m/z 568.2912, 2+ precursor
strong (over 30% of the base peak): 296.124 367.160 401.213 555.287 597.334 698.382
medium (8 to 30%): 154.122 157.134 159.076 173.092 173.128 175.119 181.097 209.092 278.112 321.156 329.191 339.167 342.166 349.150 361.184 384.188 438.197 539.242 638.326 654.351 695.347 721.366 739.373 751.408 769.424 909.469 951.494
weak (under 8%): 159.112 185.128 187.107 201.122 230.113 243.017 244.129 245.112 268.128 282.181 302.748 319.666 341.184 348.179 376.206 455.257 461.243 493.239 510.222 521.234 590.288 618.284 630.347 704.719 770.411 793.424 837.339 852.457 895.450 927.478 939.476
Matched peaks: 175.119 y1+, 401.213 y3+, 597.334 y5+, 698.382 y6+, 769.424 y7+, 209.092 b2+, 296.124 b3+, 367.160 b4+, 438.197 b5+, 539.242 b6+, 384.188 y3-NH3+, 341.184 y6-NH3++, 751.408 y7-H2O+, 376.206 y7-H2O++, 909.469 y9-H2O+, 278.112 b3-H2O+, 349.150 b4-H2O+, 521.234 b6-H2O+, 618.284 b7-H2O+, 181.097 a2+, 268.128 a3+, 339.167 a4+, 159.076 internal-SA, 173.092 internal-AT, 230.113 internal-SAA, 244.129 internal-AAT
Rank 1: (-17.03)-QPSAATPVPER
Match probability: 99%
Alternative assignments: nothing close
Mods: cyclisation to pyroglutamate on the N-terminus
Calculated mass: 1134.5669 Da
Precursor mass error: +0.8 ppm
Backbone bonds with an ion: 7 of 10
Protein: Uncharacterized protein (CHLRE_24g755747v5, A0A2K3CN41)
Neutral mass: 1134.568 Da

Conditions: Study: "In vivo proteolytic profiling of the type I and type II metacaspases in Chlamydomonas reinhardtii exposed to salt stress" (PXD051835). The sample is from Chlamydomonas reinhardtii. Recorded for this sample: material: cells; extract: N-terminal peptides enriched by strong cation exchange; mix: wild type (light label) and metacaspase mutant (heavy label). Protease used: trypsin. Mass spectrometer Q Exactive HF, fragmentation HCD.